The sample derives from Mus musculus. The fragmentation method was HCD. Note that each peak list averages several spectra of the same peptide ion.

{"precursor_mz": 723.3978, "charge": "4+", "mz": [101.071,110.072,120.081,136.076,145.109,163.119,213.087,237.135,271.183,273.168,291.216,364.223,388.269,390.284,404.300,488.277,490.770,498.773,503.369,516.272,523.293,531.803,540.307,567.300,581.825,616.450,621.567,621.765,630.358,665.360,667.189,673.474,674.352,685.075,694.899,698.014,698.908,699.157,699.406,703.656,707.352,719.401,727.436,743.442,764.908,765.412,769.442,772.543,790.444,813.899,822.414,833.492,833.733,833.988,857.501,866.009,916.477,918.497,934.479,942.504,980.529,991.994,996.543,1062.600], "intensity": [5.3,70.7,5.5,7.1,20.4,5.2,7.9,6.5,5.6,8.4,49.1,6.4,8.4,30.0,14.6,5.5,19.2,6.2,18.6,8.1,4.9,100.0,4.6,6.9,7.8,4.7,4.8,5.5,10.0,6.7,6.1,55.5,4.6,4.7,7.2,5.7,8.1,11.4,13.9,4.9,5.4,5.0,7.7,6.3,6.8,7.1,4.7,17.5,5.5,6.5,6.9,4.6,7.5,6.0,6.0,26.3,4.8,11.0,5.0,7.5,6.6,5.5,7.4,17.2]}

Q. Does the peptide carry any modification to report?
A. Yep: an iTRAQ 4-plex tag on the N-terminus, phosphorylation on T8 and an iTRAQ 4-plex tag on K24.

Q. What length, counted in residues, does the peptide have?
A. Peptide length = 24 residues.

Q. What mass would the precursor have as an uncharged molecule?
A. Result 2889.562 Da; calc: (m/z − 1.00728) × 4.

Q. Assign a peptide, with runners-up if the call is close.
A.
- (itraq4)-QGWPRPLT(ph)PPSAGGLQNHVGIIVK(itraq4) [firm, 99%]

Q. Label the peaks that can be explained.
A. 531.80 -> b8-98^2, 110.07 -> imm H, 673.47 -> y5, 291.22 -> y1, 390.28 -> y2, 866.01 -> y16^2, 145.11 -> whole tag, 503.37 -> y3, 772.54 -> y6, 1062.60 -> b8-98, 699.41 -> prec-98^4+2i, 699.16 -> prec-98^4+i, 273.17 -> b1, 516.27 -> b3, 698.91 -> prec-98^4, 942.50 -> b17-98^2, 765.41 -> b14-98^2+i, 764.91 -> b14-98^2, 237.14 -> internal-HV, 813.90 -> b14^2, 857.50 -> y16-17^2, 488.28 -> a3, 101.07 -> imm Q, 934.48 -> b16^2, 616.45 -> y4

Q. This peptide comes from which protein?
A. PHD finger protein 12 (Phf12, Q5SPL2), residues 579 to 602.

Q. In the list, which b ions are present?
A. b1, b3, b14 and b16.